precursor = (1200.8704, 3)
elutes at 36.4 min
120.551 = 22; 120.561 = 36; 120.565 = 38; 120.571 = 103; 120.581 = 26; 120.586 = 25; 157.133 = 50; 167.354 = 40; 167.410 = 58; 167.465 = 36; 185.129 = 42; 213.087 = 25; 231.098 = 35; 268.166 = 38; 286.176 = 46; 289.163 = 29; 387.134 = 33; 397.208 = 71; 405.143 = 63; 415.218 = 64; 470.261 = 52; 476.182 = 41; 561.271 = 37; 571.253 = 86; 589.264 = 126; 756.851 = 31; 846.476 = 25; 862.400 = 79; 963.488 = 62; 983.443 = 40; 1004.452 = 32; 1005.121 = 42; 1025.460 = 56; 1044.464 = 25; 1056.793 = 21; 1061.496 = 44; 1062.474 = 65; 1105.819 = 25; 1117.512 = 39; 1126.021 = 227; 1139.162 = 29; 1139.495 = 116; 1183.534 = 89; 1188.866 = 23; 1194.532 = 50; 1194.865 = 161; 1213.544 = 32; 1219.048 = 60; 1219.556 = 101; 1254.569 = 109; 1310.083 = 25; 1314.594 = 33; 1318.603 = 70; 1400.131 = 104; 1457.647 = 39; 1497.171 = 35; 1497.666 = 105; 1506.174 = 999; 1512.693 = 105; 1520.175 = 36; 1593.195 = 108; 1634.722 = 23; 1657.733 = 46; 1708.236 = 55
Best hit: (me2)-ALTEM(ox)PDYQAADERPNNQPTTSTYGTANTENR (confidence 90%)
Modified residues: dimethylation on the N-terminus and oxidation on M5 | Molecular formula: C148H230N44O59S | Mass error: -4.9 ppm | Intensity explained: 59% | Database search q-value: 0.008 | Organism: Caenorhabditis elegans | Residues the ladder does not order: A1-M5, P15-Q18, P19-T20, S22-T23, G25-E30, N31-R32
Fragment assignments:
* 213.087 = int. PD
* 231.098 = int. TE
* 289.163 = y2
* 756.851 = y14 2+
* 862.400 = y8
* 983.443 = y18 2+
* 1025.460 = y9
* 1061.496 = y19 2+
* 1117.512 = y20-NH3 2+
* 1126.021 = y20 2+
* 1183.534 = y21 2+
* 1194.532 = b21 2+
* 1194.865 = parent-H2O 3+
* 1213.544 = y11
* 1219.048 = y22 2+
* 1219.556 = y22 2+ 13C
* 1254.569 = y23 2+
* 1310.083 = y24-NH3 2+
* 1314.594 = y12
* 1318.603 = y24 2+
* 1400.131 = y25 2+
* 1457.647 = y26 2+
* 1497.171 = y27-H2O 2+
* 1497.666 = y27-NH3 2+
* 1506.174 = y27 2+
* 1512.693 = y14

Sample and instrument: The sample is from Caenorhabditis elegans. Sample details: treatment: BS3 cross-linking; dose: 0.5 mM BS3; extract: in-gel trypsin digest of cross-linked bands. Protease used: trypsin. Acquisition instrument: Orbitrap Ascend.